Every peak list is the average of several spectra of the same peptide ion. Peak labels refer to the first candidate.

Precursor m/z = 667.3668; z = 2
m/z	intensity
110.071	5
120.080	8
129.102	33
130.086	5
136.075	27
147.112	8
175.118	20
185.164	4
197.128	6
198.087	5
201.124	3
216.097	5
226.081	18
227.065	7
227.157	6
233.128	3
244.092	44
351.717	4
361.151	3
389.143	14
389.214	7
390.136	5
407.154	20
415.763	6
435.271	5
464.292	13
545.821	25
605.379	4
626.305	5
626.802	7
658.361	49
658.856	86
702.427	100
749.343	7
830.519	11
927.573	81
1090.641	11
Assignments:
- 175.12: y1
- 435.27: y3
- 605.38: y5
- 702.43: y6
- 351.72: y6++
- 830.52: y7
- 415.76: y7++
- 927.57: y8
- 464.29: y8++
- 1090.64: y9
- 545.82: y9++
- 244.09: b2
- 407.15: b3
- 226.08: b2-H2O
- 227.07: b2-NH3
- 389.14: b3-H2O
- 216.10: a2
- 658.36: parent-H2O++
- 658.86: parent-NH3++
- 389.21: internal YPK
- 120.08: imm. F
- 136.08: imm. Y
Plausible peptides:
1) QDYPKPGILFR | 99%
Modified residues: none | Molecular formula: C63H96N16O16 | Monoisotopic mass: 1332.7190 Da | Species: Escherichia coli | Stretches of unproven order: Q1-D2, G7-I8, L9-F10

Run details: Species of origin: Escherichia coli. Fragmentation mode: HCD.